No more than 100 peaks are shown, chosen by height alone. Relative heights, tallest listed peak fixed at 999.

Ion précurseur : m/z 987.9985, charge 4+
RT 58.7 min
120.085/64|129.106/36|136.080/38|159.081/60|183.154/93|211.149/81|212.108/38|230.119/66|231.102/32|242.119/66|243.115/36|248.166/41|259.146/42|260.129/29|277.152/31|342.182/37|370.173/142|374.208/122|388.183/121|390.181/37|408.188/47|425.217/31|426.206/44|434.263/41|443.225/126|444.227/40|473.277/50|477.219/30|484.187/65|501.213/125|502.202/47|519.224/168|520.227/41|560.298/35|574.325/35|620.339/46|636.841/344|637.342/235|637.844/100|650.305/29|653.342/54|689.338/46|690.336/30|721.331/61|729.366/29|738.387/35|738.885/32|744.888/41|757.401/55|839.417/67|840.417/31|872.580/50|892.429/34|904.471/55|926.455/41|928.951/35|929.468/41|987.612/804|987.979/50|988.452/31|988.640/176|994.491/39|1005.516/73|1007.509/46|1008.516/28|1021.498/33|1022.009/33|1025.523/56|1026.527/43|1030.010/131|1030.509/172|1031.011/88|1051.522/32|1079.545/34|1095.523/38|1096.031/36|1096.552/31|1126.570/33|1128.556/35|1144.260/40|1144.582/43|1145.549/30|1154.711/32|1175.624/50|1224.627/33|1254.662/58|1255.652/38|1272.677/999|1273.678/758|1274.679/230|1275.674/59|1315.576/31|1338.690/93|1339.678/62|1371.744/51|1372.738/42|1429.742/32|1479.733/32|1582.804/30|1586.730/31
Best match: TGTQMPIYVTGITNHQNPFSFGNAVPGLTFHWSVTK isolated at M+1 (probable)
Mods: none | Elemental formula: C181H267N47O51S | Calculated monoisotopic mass: 3946.9465 Da | Intensity explained: 51% | Bonds covered: 13 of 35 | From protein: Nuclear pore membrane glycoprotein 210 (NUP210, Q8TEM1) | Taxon: Homo sapiens | Order not shown by the fragments: T1-Q4, P6-I7, V9-N17, P18-A24, G27-L28, S33-K36
Peak annotations:
ion	m/z
internal MPI	342.182
b4-H2O+	370.173
internal PIY	374.208
b4+	388.183
internal FGNA	390.181
y4+	434.263
internal PIYV	473.277
internal HQNP	477.219
b5-H2O+	501.213
b5-NH3+	502.202
b5+	519.224
b5+ isotope	520.227
internal PIYVT	574.325
y5+	620.339
y11++	636.841
y11++ isotope	637.342
y11++ 2nd isotope	637.844
internal PGLTFH	653.342
b7+	729.366
y6+	757.401
b8+	892.429
y7+	904.471
b17++	928.951
y8+	1005.516
y10+	1175.624
y11-H2O+	1254.662
y11+	1272.677
y11+ isotope	1273.678
y11+ 2nd isotope	1274.679
y11+ 3rd isotope	1275.674
y12+	1371.744
y12+ isotope	1372.738

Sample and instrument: Organism: Homo sapiens. Peptides were produced with trypsin as the protease. Fragmented using HCD.